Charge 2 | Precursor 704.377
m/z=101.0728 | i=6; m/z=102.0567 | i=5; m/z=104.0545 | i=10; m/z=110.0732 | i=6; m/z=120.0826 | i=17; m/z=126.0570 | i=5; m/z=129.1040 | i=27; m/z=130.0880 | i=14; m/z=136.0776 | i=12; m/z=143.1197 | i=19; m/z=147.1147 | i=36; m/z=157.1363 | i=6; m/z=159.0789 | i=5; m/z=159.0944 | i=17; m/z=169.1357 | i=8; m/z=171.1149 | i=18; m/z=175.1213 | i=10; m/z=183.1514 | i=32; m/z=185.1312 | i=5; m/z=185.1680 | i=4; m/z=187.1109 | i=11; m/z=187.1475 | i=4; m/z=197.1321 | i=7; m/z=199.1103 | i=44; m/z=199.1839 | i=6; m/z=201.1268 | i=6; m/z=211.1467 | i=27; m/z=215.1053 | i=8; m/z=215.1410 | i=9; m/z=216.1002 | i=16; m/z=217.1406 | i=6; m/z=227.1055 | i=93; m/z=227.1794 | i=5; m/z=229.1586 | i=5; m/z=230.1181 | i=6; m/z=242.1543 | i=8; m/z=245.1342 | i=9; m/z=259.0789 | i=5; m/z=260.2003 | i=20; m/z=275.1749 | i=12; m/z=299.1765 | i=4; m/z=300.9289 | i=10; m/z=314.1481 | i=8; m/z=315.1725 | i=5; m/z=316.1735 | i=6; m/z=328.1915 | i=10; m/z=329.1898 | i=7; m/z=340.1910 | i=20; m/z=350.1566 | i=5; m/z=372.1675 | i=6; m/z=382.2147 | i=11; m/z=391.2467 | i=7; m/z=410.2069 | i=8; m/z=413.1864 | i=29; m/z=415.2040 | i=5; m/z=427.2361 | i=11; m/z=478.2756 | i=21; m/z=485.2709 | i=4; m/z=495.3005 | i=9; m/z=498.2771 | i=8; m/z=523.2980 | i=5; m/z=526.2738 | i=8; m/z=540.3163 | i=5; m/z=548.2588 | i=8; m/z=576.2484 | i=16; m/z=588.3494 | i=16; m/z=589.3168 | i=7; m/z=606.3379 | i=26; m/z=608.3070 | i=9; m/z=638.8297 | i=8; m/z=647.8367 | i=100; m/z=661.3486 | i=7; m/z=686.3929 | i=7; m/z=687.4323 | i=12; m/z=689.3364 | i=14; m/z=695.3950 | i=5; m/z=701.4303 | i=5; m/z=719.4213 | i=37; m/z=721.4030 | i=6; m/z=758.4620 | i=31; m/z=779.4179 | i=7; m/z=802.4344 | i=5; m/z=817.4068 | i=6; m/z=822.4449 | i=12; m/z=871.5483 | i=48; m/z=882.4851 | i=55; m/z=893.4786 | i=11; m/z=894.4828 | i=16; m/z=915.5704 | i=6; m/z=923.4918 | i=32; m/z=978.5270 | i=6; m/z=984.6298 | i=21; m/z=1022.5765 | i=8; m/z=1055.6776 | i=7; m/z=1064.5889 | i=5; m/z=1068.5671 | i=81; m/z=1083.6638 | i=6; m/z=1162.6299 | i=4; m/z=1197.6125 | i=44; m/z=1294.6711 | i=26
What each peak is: 147.1147 -> y1 +K, 260.2003 -> y2 +L, 391.2467 -> y3 +M, 478.2756 -> y4 +S, 606.3379 -> y5 +Q, 719.4213 -> y6 +I, 882.4851 -> y7 +Y, 1068.5671 -> y8 +W, 1197.6125 -> y9 +E, 1294.6711 -> y10 +P, 647.8367 -> y10++, 211.1467 -> b2 +IP, 340.1910 -> b3 +E, 526.2738 -> b4 +W, 689.3364 -> b5 +Y, 129.1040 -> y1-H2O, 130.0880 -> y1-NH3, 638.8297 -> y10-H2O++, 183.1514 -> a2, 498.2771 -> a4, 199.1103 -> PE-CO internal, 216.1002 -> QS internal, 217.1406 -> ML-CO internal, 227.1055 -> PE internal, 242.1543 -> IQ internal, 245.1342 -> ML internal, 350.1566 -> WY internal, 413.1864 -> PEW internal, 576.2484 -> PEWY internal, 101.0728 -> imm(Q), 102.0567 -> imm(E), 104.0545 -> imm(M), 136.0776 -> imm(Y), 159.0944 -> imm(W)
Interpretation: IPEWYIQSMLK (high, 99%)
Theoretical neutral mass: 1406.7268 Da
Explained intensity: 59%
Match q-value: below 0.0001
Neutral mass: 1406.739 Da
Another precursor seems to contribute: GITNVTTIFADGAK (2+), giving 171.1149 -> b2, 275.1749 -> y3, 608.3070 -> y6, 822.4449 -> y8, 923.4918 -> y9

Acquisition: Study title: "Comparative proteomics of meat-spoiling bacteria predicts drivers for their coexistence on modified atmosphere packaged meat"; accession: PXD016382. Sample conditions: material: bacterial cells; medium: meat simulation medium; time: exponential growth phase. The protease used was trypsin. Which instrument and fragmentation? Q Exactive HF-X and HCD.